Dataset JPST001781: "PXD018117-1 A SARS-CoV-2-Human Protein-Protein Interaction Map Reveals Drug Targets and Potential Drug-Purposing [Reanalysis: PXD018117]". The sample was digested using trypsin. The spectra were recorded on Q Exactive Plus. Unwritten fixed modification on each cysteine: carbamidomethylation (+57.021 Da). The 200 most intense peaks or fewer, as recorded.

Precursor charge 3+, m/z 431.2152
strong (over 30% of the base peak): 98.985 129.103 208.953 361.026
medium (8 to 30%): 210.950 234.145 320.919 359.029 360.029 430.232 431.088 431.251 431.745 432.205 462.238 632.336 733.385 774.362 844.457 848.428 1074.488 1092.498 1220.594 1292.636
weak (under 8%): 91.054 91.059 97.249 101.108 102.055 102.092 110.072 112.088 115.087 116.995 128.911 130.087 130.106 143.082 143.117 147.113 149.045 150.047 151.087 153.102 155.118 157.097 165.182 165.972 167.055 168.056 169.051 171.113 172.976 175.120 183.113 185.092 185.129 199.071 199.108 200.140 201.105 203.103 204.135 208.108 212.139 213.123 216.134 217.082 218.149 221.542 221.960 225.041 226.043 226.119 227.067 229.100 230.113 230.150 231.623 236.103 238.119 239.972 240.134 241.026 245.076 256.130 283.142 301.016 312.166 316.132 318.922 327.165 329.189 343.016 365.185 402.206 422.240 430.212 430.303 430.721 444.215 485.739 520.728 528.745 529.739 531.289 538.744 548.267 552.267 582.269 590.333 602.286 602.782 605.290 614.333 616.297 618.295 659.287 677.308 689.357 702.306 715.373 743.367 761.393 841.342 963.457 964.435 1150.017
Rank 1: AKEDSGNKPMSK
Match confidence: 99%
Modifications: none
Calculated mass: 1290.6238 Da
Precursor mass error: -0.0 ppm
Observed mass: 1290.624 Da
Ions assigned:
101.108,K immonium
102.055,E immonium
129.103,y1-H2O
130.087,y1-NH3
130.106,y1-H2O isotope
147.113,y1
183.113,b2-NH3
200.140,b2
216.134,y2-H2O
231.623,y4^2+
234.145,y2
365.185,y3
462.238,y4
590.333,y5
602.286,y11-NH3^2+
702.306,b7
761.393,y7
848.428,y8
963.457,y9
1074.488,y10-H2O
1092.498,y10
1220.594,y11